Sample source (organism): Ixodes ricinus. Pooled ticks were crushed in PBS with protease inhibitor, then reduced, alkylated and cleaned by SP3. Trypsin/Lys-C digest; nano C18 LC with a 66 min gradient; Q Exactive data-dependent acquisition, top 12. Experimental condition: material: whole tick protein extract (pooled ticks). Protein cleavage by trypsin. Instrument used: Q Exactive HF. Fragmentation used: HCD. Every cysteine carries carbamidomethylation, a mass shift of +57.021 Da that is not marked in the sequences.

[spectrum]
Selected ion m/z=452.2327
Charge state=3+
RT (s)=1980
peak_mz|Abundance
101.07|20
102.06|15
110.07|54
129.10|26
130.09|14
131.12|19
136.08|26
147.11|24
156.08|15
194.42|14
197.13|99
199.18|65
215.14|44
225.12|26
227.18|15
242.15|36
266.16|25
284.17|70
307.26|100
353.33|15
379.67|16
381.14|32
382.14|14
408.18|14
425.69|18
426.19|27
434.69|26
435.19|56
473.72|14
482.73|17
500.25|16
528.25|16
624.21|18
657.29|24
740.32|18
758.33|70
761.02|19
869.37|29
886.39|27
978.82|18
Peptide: ELLLQTEEDHK
Estimated confidence: 0.99
Close rivals: n/a
PTMs: none | Molecular formula: C58H95N15O22 | Theoretical neutral mass: 1353.6776 Da | Explained intensity: 62% | Bonds covered: 7 of 10 | Measured neutral mass: 1353.676 Da
Ion assignments: 101.07 imm. Q; 102.06 a1; 110.07 imm. H; 129.10 y1-H2O; 130.09 y1-NH3; 147.11 y1; 199.18 internal LL-CO; 215.14 a2; 225.12 b2-H2O; 227.18 internal LL; 242.15 internal LQ; 266.16 y2-H2O; 284.17 y2; 379.67 y6++; 382.14 internal EDH; 434.69 y7-H2O++; 435.19 y7-NH3++; 500.25 y8++; 528.25 y4; 657.29 y5; 740.32 y6-H2O; 758.33 y6; 869.37 y7-NH3; 886.39 y7